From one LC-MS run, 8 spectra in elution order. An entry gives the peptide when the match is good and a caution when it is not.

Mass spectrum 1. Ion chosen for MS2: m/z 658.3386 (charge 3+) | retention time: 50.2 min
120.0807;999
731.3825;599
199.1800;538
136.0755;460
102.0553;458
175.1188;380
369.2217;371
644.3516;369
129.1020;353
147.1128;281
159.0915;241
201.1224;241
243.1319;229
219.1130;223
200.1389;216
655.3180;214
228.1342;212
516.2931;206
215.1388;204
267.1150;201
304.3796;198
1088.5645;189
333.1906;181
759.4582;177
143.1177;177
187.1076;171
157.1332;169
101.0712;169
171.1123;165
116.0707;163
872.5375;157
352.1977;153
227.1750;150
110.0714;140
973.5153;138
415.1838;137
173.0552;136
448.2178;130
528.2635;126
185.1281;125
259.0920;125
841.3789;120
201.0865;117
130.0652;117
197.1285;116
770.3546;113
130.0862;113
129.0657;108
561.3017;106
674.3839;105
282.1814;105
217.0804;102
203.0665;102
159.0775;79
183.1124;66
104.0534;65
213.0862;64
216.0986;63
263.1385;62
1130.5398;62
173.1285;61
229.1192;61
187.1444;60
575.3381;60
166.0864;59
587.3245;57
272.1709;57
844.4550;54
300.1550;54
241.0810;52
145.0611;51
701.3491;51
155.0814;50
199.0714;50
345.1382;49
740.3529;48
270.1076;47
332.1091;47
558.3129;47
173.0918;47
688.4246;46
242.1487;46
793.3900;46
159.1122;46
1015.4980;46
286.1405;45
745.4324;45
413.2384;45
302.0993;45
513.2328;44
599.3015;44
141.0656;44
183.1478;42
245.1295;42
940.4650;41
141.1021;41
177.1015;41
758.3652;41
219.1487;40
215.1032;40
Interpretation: TN[Deamidated]QSVGLGIEELSGAFPPR (likely); alternatively TNQ[Deamidated]SVGLGIEELSGAFPPR (long shot)
The fragments leave the site open.
What each peak is (top candidate): imm. F at 120.0807 | y7 at 731.3825 | imm. E at 102.0553 | y1 at 175.1188 | y3 at 369.2217 | y6 at 644.3516 | internal-GLG at 228.1342 | y4 at 516.2931 | imm. Q at 101.0712 | y3-NH3 at 352.1977 | y9 at 973.5153 | b2 at 217.0804 | internal-SGA at 216.0986 | y5 at 587.3245 | y2 at 272.1709 | y8 at 844.4550 | internal-GIE at 300.1550 | b7 at 701.3491 | b2-H2O at 199.0714 | b3 at 345.1382 | b8-H2O at 740.3529 | internal-LGIE at 413.2384 | b5-H2O at 513.2328 | b8 at 758.3652

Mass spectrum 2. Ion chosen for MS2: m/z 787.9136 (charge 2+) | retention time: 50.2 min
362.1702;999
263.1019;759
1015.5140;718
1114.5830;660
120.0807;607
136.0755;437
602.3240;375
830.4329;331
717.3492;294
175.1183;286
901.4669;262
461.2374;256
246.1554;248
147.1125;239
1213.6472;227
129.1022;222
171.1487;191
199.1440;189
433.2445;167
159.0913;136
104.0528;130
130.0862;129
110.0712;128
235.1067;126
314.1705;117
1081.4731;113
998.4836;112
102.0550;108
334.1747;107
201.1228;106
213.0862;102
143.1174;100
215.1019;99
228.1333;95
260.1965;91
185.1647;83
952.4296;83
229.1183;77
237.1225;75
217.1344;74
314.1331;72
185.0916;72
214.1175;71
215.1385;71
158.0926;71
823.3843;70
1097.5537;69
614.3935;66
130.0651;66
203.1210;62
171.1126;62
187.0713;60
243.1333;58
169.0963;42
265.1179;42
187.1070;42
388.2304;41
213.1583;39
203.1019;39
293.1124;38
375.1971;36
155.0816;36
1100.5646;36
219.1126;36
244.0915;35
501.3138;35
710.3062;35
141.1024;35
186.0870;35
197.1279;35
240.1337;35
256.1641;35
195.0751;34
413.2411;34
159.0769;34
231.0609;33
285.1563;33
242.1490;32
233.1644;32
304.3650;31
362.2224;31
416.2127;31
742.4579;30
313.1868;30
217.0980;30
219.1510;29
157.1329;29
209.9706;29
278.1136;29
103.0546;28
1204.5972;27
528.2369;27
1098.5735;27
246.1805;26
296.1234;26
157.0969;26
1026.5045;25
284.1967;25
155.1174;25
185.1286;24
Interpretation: not identified

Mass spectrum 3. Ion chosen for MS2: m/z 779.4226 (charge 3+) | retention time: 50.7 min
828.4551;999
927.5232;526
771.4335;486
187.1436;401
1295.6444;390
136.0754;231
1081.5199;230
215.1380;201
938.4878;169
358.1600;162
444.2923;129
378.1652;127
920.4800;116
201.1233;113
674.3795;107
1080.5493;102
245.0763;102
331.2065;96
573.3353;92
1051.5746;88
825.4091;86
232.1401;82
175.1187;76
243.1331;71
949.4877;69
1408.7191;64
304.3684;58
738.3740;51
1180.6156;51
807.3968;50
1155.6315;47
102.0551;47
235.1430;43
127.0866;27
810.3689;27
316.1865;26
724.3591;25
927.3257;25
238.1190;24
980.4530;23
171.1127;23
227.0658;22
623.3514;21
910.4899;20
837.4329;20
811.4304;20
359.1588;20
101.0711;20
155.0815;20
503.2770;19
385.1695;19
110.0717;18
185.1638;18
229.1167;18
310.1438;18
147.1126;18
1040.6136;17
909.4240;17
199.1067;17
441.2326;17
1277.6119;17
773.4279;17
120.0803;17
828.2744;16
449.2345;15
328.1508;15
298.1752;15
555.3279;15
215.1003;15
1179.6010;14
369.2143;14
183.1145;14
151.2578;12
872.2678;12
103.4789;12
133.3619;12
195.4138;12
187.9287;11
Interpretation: TLTAVHDSILEDIVGPTEIVGR isolated at M+1 (near certain)
What each peak is: y8 at 828.4551 | y9 at 927.5232 | y7 at 771.4335 | a2 at 187.1436 | b12 at 1295.6444 | b2 at 215.1380 | b9 at 938.4878 | internal-LED at 358.1600 | y4 at 444.2923 | b9-H2O at 920.4800 | internal-SI at 201.1233 | y6 at 674.3795 | internal-ED at 245.0763 | y3 at 331.2065 | y5 at 573.3353 | b10 at 1051.5746 | b8 at 825.4091 | y2 at 232.1401 | y1 at 175.1187 | internal-LE at 243.1331 | b13 at 1408.7191 | b7 at 738.3740 | b11 at 1180.6156 | b8-H2O at 807.3968 | y11 at 1155.6315 | imm. E at 102.0551 | internal-GP-CO at 127.0866 | b3 at 316.1865 | internal-AV at 171.1127 | internal-ED-H2O at 227.0658 | b6 at 623.3514 | y9-NH3 at 910.4899 | y8-NH3 at 811.4304 | internal-GP at 155.0815 | internal-GPTE at 385.1695 | imm. H at 110.0717 | internal-DI at 229.1167 | y10 at 1040.6136 | internal-PT at 199.1067 | internal-PTEI at 441.2326 | internal-PTE at 328.1508 | b3-H2O at 298.1752 | y5-H2O at 555.3279 | b4-H2O at 369.2143

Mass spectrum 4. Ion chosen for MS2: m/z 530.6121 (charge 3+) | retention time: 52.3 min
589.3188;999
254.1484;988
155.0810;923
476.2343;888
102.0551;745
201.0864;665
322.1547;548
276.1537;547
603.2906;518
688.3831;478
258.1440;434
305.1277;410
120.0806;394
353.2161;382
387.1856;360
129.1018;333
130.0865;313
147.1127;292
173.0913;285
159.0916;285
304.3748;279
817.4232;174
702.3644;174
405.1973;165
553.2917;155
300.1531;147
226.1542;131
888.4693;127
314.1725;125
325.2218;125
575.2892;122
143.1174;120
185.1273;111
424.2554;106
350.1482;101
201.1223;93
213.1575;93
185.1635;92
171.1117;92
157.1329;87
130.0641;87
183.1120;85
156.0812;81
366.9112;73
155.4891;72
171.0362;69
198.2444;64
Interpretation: unknown

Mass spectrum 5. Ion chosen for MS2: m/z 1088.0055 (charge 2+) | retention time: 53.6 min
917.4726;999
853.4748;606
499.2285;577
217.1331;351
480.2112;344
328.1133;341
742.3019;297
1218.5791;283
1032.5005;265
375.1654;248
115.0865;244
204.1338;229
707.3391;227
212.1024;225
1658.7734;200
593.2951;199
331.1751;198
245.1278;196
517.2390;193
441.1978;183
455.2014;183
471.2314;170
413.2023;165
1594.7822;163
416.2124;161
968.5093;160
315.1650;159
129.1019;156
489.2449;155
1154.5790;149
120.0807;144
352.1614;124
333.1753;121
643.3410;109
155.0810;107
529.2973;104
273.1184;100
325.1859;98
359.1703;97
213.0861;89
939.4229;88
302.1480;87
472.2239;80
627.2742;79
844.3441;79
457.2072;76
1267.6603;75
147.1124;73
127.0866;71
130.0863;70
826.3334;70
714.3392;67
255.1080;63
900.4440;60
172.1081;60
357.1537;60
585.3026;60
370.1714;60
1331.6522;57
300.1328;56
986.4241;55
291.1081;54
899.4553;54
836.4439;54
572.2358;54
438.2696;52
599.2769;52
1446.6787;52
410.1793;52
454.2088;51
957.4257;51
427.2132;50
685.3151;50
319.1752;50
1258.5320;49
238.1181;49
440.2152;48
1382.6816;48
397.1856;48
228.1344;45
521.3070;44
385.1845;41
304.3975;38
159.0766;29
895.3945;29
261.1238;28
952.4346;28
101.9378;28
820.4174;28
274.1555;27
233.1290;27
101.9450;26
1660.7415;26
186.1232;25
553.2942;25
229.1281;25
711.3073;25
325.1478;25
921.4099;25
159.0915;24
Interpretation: no reliable match

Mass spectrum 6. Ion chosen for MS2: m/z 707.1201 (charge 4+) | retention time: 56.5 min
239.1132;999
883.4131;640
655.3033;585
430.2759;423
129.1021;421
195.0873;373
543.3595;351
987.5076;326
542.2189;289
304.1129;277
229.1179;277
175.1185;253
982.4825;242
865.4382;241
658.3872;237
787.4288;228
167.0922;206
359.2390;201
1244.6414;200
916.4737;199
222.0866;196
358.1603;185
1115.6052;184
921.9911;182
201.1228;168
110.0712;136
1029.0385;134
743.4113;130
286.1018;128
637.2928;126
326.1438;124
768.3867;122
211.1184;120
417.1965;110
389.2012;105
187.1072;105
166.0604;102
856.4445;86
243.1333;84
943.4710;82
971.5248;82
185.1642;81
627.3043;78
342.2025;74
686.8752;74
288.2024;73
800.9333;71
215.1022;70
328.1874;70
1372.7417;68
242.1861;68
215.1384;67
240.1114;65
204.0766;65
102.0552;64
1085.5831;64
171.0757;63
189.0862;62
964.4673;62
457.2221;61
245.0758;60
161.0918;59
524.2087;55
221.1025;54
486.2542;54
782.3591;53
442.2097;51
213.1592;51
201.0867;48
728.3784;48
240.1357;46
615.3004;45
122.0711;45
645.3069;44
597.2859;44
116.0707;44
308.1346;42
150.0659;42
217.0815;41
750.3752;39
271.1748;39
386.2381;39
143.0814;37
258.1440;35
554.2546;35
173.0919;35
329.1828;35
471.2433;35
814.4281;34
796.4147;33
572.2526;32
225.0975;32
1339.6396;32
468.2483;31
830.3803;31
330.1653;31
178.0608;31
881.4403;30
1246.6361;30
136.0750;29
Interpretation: THSSDILDLLEDLKEKAEEDLAALR isolated at M+1 (near certain)
What each peak is: b2 at 239.1132 | y4 at 430.2759 | y5 at 543.3595 | y9 at 987.5076 | internal-DI at 229.1179 | y1 at 175.1185 | b9 at 982.4825 | y6 at 658.3872 | y7 at 787.4288 | y3 at 359.2390 | y11 at 1244.6414 | y8 at 916.4737 | internal-LED at 358.1603 | y10 at 1115.6052 | y16++ at 921.9911 | internal-DI-CO at 201.1228 | imm. H at 110.0712 | y13++ at 743.4113 | b3 at 326.1438 | a2 at 211.1184 | y15-H2O++ at 856.4445 | internal-LE at 243.1333 | internal-DIL at 342.2025 | y12++ at 686.8752 | y2 at 288.2024 | y14++ at 800.9333 | y12 at 1372.7417 | internal-LK at 242.1861 | internal-LE-CO at 215.1384 | imm. E at 102.0552 | b9-H2O at 964.4673 | internal-ED at 245.0758 | b2-H2O at 221.1025 | internal-EDLK at 486.2542 | internal-AE at 201.0867 | internal-KE-H2O at 240.1357 | b3-H2O at 308.1346 | internal-ED-CO at 217.0815 | y2-NH3 at 271.1748 | internal-KEK at 386.2381 | internal-AA at 143.0814 | internal-KE at 258.1440 | internal-AE-CO at 173.0919 | internal-EKA at 329.1828 | internal-DLLE at 471.2433 | internal-HS at 225.0975 | b12 at 1339.6396

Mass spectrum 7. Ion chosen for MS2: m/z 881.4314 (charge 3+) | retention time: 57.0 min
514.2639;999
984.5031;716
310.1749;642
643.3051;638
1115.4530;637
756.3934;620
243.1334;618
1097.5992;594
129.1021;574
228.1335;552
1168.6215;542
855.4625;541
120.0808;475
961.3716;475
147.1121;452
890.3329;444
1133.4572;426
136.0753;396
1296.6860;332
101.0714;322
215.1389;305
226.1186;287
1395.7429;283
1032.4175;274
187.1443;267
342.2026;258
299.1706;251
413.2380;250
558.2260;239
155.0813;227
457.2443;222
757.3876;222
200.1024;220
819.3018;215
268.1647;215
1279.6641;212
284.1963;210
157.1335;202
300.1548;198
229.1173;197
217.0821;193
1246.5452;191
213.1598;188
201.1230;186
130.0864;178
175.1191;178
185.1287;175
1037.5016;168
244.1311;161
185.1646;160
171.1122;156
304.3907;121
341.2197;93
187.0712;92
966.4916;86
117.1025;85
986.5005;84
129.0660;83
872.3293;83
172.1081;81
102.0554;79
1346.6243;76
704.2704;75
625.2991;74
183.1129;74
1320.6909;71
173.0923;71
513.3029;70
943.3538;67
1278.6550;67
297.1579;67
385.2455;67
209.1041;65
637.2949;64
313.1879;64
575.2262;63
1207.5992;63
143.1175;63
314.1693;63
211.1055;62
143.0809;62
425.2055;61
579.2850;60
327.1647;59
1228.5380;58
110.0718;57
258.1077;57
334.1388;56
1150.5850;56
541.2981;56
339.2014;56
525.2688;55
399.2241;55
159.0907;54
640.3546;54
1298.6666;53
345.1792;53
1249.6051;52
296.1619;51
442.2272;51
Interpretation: TDKDDEDAAATIVQAIEVLEGFYK isolated at M+1 (near certain)
What each peak is: y4 at 514.2639 | y8 at 984.5031 | y2 at 310.1749 | y5 at 643.3051 | b11-H2O at 1115.4530 | y6 at 756.3934 | internal-IE at 243.1334 | y9 at 1097.5992 | y1-H2O at 129.1021 | internal-VQ at 228.1335 | y10 at 1168.6215 | y7 at 855.4625 | imm. F at 120.0808 | b9 at 961.3716 | y1 at 147.1121 | b8 at 890.3329 | b11 at 1133.4572 | imm. Y at 136.0753 | y11 at 1296.6860 | imm. Q at 101.0714 | internal-TI at 215.1389 | y12 at 1395.7429 | b10 at 1032.4175 | internal-TI-CO at 187.1443 | internal-IEV at 342.2026 | internal-VQA at 299.1706 | internal-AIEV at 413.2380 | b11-H2O++ at 558.2260 | y3 at 457.2443 | internal-QA at 200.1024 | b7 at 819.3018 | y11-NH3 at 1279.6641 | internal-AI-CO at 157.1335 | internal-LEG at 300.1548 | internal-EV at 229.1173 | b2 at 217.0821 | b12 at 1246.5452 | internal-IV at 213.1598 | internal-EV-CO at 201.1230 | y1-NH3 at 130.0864 | internal-AI at 185.1287 | internal-DK at 244.1311 | internal-IV-CO at 185.1646 | internal-IVQ at 341.2197 | internal-DA at 187.0712 | y8-H2O at 966.4916 | b8-H2O at 872.3293 | internal-QA-CO at 172.1081 | imm. E at 102.0554 | b6 at 704.2704 | y5-H2O at 625.2991 | b3++ at 173.0923 | b9-H2O at 943.3538 | y11-H2O at 1278.6550 | internal-ATIV at 385.2455 | internal-QAI at 313.1879 | b5 at 575.2262 | internal-AIE at 314.1693 | internal-EV-H2O at 211.1055 | internal-AA at 143.0809 | b3-H2O at 327.1647 | b12-H2O at 1228.5380 | internal-DAA at 258.1077 | internal-EGF at 334.1388 | internal-VLEG at 399.2241 | b3 at 345.1792 | internal-AIE-H2O at 296.1619 | internal-QAIE at 442.2272

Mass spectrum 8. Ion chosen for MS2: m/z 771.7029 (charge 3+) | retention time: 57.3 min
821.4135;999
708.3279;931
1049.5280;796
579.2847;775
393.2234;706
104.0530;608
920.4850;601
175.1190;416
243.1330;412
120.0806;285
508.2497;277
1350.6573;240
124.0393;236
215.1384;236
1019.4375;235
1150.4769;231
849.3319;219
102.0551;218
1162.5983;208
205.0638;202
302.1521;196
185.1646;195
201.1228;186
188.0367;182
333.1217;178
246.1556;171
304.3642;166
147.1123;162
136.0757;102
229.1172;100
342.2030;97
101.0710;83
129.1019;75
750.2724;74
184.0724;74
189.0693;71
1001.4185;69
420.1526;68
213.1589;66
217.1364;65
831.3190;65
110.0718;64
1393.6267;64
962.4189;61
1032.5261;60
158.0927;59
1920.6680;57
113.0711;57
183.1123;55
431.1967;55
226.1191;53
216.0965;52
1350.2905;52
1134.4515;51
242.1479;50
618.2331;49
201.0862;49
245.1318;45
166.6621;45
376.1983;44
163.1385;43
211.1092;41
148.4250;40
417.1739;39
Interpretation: GM[Oxidation]QSESGGVIGMIEVIEADFAR isolated at M+1 (near certain)
What each peak is: y7 at 821.4135 | y6 at 708.3279 | y9 at 1049.5280 | y5 at 579.2847 | y3 at 393.2234 | imm. M at 104.0530 | y8 at 920.4850 | y1 at 175.1190 | internal-IE at 243.1330 | imm. F at 120.0806 | y4 at 508.2497 | y12 at 1350.6573 | internal-IE-CO at 215.1384 | b11 at 1019.4375 | b12 at 1150.4769 | b9 at 849.3319 | imm. E at 102.0551 | y10 at 1162.5983 | b2 at 205.0638 | internal-IGM at 302.1521 | internal-VI-CO at 185.1646 | internal-EV-CO at 201.1228 | b3 at 333.1217 | y2 at 246.1556 | internal-EV at 229.1172 | internal-IEV at 342.2030 | imm. Q at 101.0710 | b8 at 750.2724 | internal-GM at 189.0693 | b11-H2O at 1001.4185 | b4 at 420.1526 | internal-VI at 213.1589 | internal-MI-CO at 217.1364 | b9-H2O at 831.3190 | b10 at 962.4189 | y1-NH3 at 158.0927 | internal-GMIE at 431.1967 | internal-QS at 216.0965 | internal-EA at 201.0862 | internal-MI at 245.1318 | y3-NH3 at 376.1983 | internal-EV-H2O at 211.1092

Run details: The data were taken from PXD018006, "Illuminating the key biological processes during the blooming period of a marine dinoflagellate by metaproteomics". Origin (species): Prorocentrum donghaiense. Experimental condition: material: cells (field phytoplankton); setting: coastal sea, dinoflagellate bloom area; extract: tryptic peptides, high-pH reversed-phase fraction. Enzyme: trypsin. The fragmentation method was HCD, and the measurements were made on Q Exactive HF.